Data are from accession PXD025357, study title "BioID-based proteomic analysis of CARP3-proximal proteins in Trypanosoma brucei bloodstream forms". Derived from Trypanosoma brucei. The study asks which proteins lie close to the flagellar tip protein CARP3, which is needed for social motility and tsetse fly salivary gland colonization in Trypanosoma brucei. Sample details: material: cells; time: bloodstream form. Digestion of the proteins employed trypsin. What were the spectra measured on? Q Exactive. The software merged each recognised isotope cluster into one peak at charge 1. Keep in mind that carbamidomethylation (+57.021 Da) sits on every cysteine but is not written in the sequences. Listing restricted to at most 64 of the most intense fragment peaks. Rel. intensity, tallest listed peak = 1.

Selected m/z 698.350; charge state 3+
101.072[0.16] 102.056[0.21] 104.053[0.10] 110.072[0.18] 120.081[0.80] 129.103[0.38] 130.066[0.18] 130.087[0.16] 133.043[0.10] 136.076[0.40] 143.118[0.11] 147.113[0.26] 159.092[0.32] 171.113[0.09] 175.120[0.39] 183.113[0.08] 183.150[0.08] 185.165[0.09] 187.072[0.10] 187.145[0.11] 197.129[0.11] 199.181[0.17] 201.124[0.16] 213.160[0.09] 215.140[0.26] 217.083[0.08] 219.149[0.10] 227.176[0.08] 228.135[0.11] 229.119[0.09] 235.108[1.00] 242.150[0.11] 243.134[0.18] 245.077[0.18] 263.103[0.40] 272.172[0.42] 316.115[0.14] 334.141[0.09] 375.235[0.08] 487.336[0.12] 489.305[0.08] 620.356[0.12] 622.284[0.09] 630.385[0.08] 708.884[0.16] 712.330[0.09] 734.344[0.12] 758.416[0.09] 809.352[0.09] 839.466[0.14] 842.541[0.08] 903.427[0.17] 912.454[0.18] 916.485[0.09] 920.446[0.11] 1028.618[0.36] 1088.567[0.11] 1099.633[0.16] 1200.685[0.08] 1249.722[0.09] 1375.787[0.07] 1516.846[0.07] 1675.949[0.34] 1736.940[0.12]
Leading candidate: DFADEVTDTAGEELLALKR (99%)
Formula: C90H145N23O34; Share of listed intensity explained: 36%; From protein: Uncharacterized protein (Tb05.3C6.690, Q582B7); Protein positions: 245-263; Protein's organism: Trypanosoma brucei; Measured neutral mass: 2092.028 Da
Ions assigned:
101.072[0.16] [none] 102.056[0.21] [imm. E] 104.053[0.10] [none] 110.072[0.18] [none] 120.081[0.80] [imm. F] 129.103[0.38] [none] 130.066[0.18] [none] 130.087[0.16] [none] 133.043[0.10] [none] 136.076[0.40] [none] 143.118[0.11] [none] 147.113[0.26] [none] 159.092[0.32] [none] 171.113[0.09] [none] 175.120[0.39] [y1] 183.113[0.08] [none] 183.150[0.08] [none] 185.165[0.09] [none] 187.072[0.10] [none] 187.145[0.11] [none] 197.129[0.11] [none] 199.181[0.17] [none] 201.124[0.16] [none] 213.160[0.09] [none] 215.140[0.26] [none] 217.083[0.08] [none] 219.149[0.10] [none] 227.176[0.08] [none] 228.135[0.11] [none] 229.119[0.09] [none] 235.108[1.00] [a2] 242.150[0.11] [none] 243.134[0.18] [none] 245.077[0.18] [none] 263.103[0.40] [b2] 272.172[0.42] [none] 316.115[0.14] [internal ADE] 334.141[0.09] [b3] 375.235[0.08] [none] 487.336[0.12] [y4] 489.305[0.08] [none] 620.356[0.12] [none] 622.284[0.09] [none] 630.385[0.08] [none] 708.884[0.16] [y13(2+)] 712.330[0.09] [none] 734.344[0.12] [none] 758.416[0.09] [y14(2+)] 809.352[0.09] [none] 839.466[0.14] [none] 842.541[0.08] [y7] 903.427[0.17] [none] 912.454[0.18] [none] 916.485[0.09] [none] 920.446[0.11] [none] 1028.618[0.36] [y9] 1088.567[0.11] [none] 1099.633[0.16] [y10] 1200.685[0.08] [y11] 1249.722[0.09] [none] 1375.787[0.07] [none] 1516.846[0.07] [none] 1675.949[0.34] [none] 1736.940[0.12] [none]